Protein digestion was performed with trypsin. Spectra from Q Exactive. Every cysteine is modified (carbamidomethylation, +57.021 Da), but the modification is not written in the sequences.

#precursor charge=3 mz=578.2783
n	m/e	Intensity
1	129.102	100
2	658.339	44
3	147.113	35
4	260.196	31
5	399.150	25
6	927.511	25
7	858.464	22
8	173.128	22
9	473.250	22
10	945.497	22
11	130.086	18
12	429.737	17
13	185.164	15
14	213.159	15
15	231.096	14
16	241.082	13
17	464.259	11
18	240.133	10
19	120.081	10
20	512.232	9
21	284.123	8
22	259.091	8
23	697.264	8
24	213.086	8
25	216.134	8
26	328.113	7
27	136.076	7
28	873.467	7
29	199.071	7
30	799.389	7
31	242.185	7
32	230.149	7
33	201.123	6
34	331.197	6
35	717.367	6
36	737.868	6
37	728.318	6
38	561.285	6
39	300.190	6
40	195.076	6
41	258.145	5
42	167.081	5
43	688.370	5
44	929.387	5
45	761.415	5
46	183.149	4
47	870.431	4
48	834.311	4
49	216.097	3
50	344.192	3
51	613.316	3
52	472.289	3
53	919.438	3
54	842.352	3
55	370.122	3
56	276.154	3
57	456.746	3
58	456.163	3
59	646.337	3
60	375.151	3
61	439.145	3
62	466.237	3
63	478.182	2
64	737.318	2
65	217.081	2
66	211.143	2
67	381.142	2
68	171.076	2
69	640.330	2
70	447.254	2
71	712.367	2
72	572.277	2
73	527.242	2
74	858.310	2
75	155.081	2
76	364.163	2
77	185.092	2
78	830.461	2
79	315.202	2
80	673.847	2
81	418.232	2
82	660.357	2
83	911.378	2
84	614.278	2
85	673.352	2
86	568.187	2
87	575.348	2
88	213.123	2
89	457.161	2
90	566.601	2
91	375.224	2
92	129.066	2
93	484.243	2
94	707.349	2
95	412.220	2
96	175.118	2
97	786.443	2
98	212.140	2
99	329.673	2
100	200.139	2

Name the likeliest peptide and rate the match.
EEESEKQSKPGEDLK (confidence 0.99)

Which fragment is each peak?
m/z 129.102: y1-H2O
m/z 658.339: y6
m/z 147.113: y1
m/z 260.196: y2
m/z 399.150: PGED internal
m/z 130.086: y1-NH3
m/z 231.096: a2
m/z 241.082: b2-H2O
m/z 512.232: PGEDL internal
m/z 284.123: PGE internal
m/z 259.091: b2
m/z 873.467: y8
m/z 242.185: y2-H2O
m/z 737.868: y13++
m/z 728.318: b13-H2O++
m/z 561.285: y5
m/z 929.387: b8-H2O
m/z 344.192: KQS internal
m/z 472.289: KQSK internal
m/z 842.352: b7-H2O
m/z 370.122: b3-H2O
m/z 737.318: b13++
m/z 640.330: y6-H2O
m/z 572.277: parent-H2O+++
m/z 673.847: y12++ iso1
m/z 673.352: y12++
m/z 457.161: b4-H2O
m/z 375.224: y3
m/z 412.220: KPGE internal
m/z 786.443: y7
m/z 329.673: y6++